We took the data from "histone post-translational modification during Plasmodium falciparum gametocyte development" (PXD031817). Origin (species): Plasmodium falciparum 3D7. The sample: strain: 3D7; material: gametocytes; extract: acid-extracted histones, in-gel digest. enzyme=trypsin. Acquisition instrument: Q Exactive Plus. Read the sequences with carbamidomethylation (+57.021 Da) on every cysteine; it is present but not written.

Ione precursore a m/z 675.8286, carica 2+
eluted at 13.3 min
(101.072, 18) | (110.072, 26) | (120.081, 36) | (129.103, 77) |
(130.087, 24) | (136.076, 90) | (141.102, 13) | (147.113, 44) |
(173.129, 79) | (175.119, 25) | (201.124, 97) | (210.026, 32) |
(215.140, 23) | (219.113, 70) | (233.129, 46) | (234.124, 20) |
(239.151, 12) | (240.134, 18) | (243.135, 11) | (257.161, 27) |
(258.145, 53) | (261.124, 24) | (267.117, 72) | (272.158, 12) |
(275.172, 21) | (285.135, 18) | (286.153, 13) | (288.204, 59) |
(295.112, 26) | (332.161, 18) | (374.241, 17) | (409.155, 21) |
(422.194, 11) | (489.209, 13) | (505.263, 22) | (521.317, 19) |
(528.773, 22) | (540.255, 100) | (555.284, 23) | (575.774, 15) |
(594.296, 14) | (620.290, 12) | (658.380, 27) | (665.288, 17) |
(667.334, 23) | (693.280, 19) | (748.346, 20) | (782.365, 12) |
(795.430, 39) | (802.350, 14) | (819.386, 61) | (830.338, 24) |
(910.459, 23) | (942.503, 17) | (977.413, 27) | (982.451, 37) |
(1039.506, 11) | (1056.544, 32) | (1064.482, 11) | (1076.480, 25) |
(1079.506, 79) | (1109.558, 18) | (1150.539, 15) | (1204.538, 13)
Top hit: YMNFHHFVQK (confident)
PTMs: none; Monoisotopic mass: 1349.6339 Da; Intensity explained: 44%; Bond coverage: 9 of 9; Protein's organism: Plasmodium falciparum
Fragment annotation:
(101.072, 18) immonium Q | (110.072, 26) immonium H | (120.081, 36) immonium F | (129.103, 77) y1-H2O |
(130.087, 24) y1-NH3 | (136.076, 90) immonium Y | (141.102, 13) unassigned | (147.113, 44) y1 |
(173.129, 79) unassigned | (175.119, 25) unassigned | (201.124, 97) unassigned | (210.026, 32) unassigned |
(215.140, 23) unassigned | (219.113, 70) unassigned | (233.129, 46) unassigned | (234.124, 20) unassigned |
(239.151, 12) unassigned | (240.134, 18) unassigned | (243.135, 11) unassigned | (257.161, 27) y2-H2O |
(258.145, 53) y2-NH3 | (261.124, 24) unassigned | (267.117, 72) a2 | (272.158, 12) unassigned |
(275.172, 21) y2 | (285.135, 18) unassigned | (286.153, 13) unassigned | (288.204, 59) unassigned |
(295.112, 26) b2 | (332.161, 18) unassigned | (374.241, 17) y3 | (409.155, 21) b3 |
(422.194, 11) int. FHH | (489.209, 13) b7++ | (505.263, 22) unassigned | (521.317, 19) y4 |
(528.773, 22) y8++ | (540.255, 100) unassigned | (555.284, 23) unassigned | (575.774, 15) unassigned |
(594.296, 14) y9++ | (620.290, 12) unassigned | (658.380, 27) unassigned | (665.288, 17) a5 |
(667.334, 23) unassigned | (693.280, 19) b5 | (748.346, 20) unassigned | (782.365, 12) unassigned |
(795.430, 39) y6 | (802.350, 14) a6 | (819.386, 61) unassigned | (830.338, 24) b6 |
(910.459, 23) unassigned | (942.503, 17) y7 | (977.413, 27) b7 | (982.451, 37) unassigned |
(1039.506, 11) y8-NH3 | (1056.544, 32) y8 | (1064.482, 11) unassigned | (1076.480, 25) b8 |
(1079.506, 79) unassigned | (1109.558, 18) unassigned | (1150.539, 15) unassigned | (1204.538, 13) b9